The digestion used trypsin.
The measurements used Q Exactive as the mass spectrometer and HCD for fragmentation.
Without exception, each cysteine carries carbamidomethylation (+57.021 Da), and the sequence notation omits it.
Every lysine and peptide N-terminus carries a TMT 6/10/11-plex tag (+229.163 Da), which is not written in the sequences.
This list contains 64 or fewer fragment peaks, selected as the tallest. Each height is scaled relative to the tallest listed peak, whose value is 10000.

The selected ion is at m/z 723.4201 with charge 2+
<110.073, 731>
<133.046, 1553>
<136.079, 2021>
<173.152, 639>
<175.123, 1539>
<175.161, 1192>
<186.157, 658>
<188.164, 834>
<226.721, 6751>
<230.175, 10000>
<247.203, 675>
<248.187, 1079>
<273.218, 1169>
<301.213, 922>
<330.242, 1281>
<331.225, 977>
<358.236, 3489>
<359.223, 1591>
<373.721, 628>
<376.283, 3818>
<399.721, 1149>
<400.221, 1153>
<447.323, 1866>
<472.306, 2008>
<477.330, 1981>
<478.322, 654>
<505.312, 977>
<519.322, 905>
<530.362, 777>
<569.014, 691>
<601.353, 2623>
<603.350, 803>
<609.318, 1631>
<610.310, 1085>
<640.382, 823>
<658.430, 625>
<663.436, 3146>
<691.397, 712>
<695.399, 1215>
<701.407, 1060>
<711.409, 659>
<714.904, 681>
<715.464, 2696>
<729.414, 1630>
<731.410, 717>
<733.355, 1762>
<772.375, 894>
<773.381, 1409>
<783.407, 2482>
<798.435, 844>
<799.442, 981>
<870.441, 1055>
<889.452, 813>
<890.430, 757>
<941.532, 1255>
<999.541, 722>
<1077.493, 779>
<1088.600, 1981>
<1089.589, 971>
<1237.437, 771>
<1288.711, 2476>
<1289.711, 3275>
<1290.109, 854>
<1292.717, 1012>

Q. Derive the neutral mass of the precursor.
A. M = (m/z − 1.00728) × 2 = 1444.826 Da.

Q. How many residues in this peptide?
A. 8 residues long.

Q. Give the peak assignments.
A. y1 +K 376.283 | y2 +T 477.330 | y4 +SV 663.436 | y6 +YD 941.532 | y7 +F 1088.600 | b1 +Q 358.236 | b2 +F 505.312 | b4 +YD 783.407 | b5 +S 870.441 | a1 330.242 | a3 640.382 | precursor-NH3^2 714.904 | Imm-Y 136.079 | whole tag 230.175 | y7 13C 1089.589

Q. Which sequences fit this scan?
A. QFYDSVTK
Chance of being right: 0.99
Probably mixed in: ELEQCAESSMYSPSYR/3 at m/z 722.67, with y1 175.123 | b2 472.306 | b3 601.353 | y5 609.318 | b4 729.414 | y6 772.375 | b5 889.452 | y9 1077.493